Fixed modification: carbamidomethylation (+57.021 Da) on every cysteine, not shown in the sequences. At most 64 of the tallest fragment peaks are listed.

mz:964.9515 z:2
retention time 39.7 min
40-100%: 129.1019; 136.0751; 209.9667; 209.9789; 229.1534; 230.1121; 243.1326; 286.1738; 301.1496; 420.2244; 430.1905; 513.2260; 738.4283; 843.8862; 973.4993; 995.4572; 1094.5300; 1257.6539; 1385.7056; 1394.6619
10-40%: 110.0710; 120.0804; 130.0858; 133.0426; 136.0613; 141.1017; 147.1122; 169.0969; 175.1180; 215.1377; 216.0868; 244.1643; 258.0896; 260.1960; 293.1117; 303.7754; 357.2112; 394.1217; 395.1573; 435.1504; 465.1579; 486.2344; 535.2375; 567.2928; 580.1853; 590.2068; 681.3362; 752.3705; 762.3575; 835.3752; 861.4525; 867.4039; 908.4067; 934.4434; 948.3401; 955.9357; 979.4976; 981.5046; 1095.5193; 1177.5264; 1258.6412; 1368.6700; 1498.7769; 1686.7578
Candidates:
  IEYEGDKVQDANFCIK	near certain
Modifications: only the fixed ones | Calculated monoisotopic mass: 1927.8986 Da | Mass error: -5.2 ppm | Intensity explained: 47% | Bonds covered: 13 of 15 | Cleavage: one end was not made by the enzyme | Residues whose order the peaks leave open: G5-K7
Peaks accounted for: {"y(1)": 147.1122, "y(2)": 260.1960, "y(3)": 420.2244, "y(4)": 567.2928, "y(5)": 681.3362, "y(6)": 752.3705, "y(7)": 867.4039, "y(8)": 995.4572, "y(9)": 1094.5300, "y(12)": 1394.6619, "y(13) 2+": 762.3575, "y(14)": 1686.7578, "y(14) 2+": 843.8862, "y(15) 2+": 908.4067, "b(2)": 243.1326, "b(4)": 535.2375, "b(7)": 835.3752, "b(8)": 934.4434, "b(10)": 1177.5264, "y(1)-H2O": 129.1019, "y(1)-NH3": 130.0858, "a(2)": 215.1377, "p-H2O 2+": 955.9357, "internal GDK": 301.1496, "internal EGDK": 430.1905, "internal YEGD": 465.1579, "imm(F)": 120.0804, "imm(C(cam))": 133.0426, "imm(Y)": 136.0751}

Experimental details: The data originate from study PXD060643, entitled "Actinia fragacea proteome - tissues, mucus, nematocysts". Sample: Actinia fragacea. Sample details: extract: SDT buffer protein extract, trypsin digest. Proteins were cut into peptides with trypsin. Acquired on Q Exactive HF with HCD.